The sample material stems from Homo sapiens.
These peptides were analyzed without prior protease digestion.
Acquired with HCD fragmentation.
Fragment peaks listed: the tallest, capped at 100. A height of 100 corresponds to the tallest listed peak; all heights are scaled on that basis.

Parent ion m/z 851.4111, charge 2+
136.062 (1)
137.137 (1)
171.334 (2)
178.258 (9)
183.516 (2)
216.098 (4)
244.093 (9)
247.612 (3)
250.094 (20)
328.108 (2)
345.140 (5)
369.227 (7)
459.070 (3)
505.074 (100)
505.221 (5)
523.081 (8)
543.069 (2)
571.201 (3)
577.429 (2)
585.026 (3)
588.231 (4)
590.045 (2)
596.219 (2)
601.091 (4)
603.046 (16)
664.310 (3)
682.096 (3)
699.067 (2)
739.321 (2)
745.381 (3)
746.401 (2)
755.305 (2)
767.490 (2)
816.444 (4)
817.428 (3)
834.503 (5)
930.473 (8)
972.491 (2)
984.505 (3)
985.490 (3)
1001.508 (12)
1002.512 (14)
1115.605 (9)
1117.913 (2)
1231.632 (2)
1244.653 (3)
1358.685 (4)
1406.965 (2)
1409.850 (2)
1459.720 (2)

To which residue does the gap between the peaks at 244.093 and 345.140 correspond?
The distance between the peaks is 101.047, which fits the residue mass of threonine (T), 101.048.

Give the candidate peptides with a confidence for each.
NETNEIANANSRQQI 0.99

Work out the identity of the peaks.
216.10 = a2, 244.09 = b2, 328.11 = b3-NH3, 345.14 = b3, 571.20 = b5-NH3, 588.23 = b5, 745.38 = y6, 816.44 = y7, 930.47 = y8, 1001.51 = y9, 1002.51 = y9 13C

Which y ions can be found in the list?
y6, y7, y8 and y9.

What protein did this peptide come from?
Large ribosomal subunit protein eL19 (RPL19, P84098), residues 27 to 41.

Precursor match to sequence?
The calculated value is m/z 851.4112, and the resulting error is -0.1 ppm.